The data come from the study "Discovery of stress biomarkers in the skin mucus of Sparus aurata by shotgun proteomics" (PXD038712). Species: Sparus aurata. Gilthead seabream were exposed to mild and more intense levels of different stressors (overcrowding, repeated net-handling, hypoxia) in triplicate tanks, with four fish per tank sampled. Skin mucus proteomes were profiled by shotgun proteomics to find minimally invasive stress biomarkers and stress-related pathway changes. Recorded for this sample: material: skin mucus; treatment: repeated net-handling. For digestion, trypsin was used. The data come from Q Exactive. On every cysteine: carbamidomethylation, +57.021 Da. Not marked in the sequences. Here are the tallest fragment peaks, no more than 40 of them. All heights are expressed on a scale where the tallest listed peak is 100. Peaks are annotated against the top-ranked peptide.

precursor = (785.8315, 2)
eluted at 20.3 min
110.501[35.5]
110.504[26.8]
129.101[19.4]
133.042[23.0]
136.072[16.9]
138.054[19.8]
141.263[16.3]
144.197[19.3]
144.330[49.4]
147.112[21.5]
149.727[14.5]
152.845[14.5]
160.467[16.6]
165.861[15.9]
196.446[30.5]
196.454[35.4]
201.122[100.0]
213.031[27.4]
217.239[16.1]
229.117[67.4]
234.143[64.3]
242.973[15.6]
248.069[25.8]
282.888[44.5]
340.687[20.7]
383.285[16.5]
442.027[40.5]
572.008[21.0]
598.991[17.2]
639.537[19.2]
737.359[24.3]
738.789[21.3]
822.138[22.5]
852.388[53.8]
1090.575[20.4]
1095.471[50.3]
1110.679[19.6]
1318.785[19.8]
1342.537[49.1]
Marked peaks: 129.101 y1-H2O, 133.042 imm. C(cam), 147.112 y1, 201.122 a2, 229.117 b2, 234.143 y2, 737.359 y7, 852.388 y8, 1095.471 y10, 1342.537 y12
Likeliest peptide: VESCNEDTDSSISK [0.90]
Modified residues: only the fixed ones | Formula: C60H99N17O30S | Error: +1.3 ppm | Share of listed intensity explained: 41% | Cleavages seen: 6 of 13 | Protein's organism: Sparus aurata | Neutral mass: 1569.648 Da | Order taken from the database: V1-E2, S3-C4, N5-E6, T8-I12